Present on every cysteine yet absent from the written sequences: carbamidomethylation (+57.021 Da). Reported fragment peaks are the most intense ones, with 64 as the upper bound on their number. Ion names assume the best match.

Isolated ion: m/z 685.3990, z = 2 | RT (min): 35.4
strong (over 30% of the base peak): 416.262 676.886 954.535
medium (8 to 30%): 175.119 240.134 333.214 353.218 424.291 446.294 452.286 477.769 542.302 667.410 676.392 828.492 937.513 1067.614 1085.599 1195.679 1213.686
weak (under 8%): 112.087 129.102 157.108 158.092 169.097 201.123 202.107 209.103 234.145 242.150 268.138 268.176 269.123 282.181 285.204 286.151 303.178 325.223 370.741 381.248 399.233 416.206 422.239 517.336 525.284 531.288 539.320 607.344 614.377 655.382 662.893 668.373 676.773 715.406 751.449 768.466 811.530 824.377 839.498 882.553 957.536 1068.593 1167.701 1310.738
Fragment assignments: 175.119 (y1) | 303.178 (y2) | 416.262 (y3) | 531.288 (y4) | 715.406 (y6) | 828.492 (y7) | 957.536 (y8) | 1085.599 (y9) | 1213.686 (y10) | 607.344 (y10++) | 285.204 (b2) | 542.302 (b4) | 655.382 (b5) | 768.466 (b6) | 839.498 (b7) | 954.535 (b8) | 477.769 (b8++) | 1067.614 (b9) | 1195.679 (b10) | 157.108 (y1-H2O) | 158.092 (y1-NH3) | 286.151 (y2-NH3) | 399.233 (y3-NH3) | 268.176 (b2-NH3) | 525.284 (b4-NH3) | 751.449 (b6-NH3) | 937.513 (b8-NH3) | 676.392 (p-H2O++) | 676.886 (p-NH3++) | 242.150 (IQ internal) | 112.087 (imm(R-NH3))
Ranked matches:
1. RKQELLADIQR (99%)
Modifications: none | Elemental formula: C58H104N20O18 | Bonds covered: 10 of 10 | Neutral mass: 1368.783 Da

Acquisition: Sample source (organism): Homo sapiens. Enzyme used for proteolysis: trypsin. The spectra were recorded with HCD fragmentation.